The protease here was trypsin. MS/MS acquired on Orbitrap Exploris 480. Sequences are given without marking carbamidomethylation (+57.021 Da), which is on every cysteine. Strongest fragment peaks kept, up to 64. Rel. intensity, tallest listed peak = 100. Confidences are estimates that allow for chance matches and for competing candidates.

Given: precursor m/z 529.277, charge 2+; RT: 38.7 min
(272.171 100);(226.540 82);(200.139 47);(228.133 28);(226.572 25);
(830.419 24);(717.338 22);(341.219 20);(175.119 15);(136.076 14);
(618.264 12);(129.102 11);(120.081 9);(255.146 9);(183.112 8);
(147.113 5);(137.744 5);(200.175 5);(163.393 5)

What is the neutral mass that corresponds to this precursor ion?
Subtract 1.00728 from the m/z and multiply the result by 2: 1056.539 Da.

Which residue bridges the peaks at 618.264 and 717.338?
The peaks are 99.074 apart, matching valine (V) with residue mass 99.068.

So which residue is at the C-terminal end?
Arginine, R.

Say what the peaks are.
175.119,y1
272.171,y2
618.264,y5
717.338,y6
830.419,y7
228.133,b2
341.219,b3
255.146,y2-NH3
200.139,a2

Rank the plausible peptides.
NLLVACDPR
Match confidence: 99%

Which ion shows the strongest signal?
The peak at m/z 272.171 is y2: the last 2 residues (PR), charge 1+.

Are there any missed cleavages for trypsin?
Zero missed sites.

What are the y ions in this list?
y1, y2, y5, y6 and y7.

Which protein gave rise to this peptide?
Tubulin beta chain (DAEQUDRAFT_722337, A0A165TBP0, Daedalea quercina), residues 304 to 312 (other genes whose proteins hold it: 1).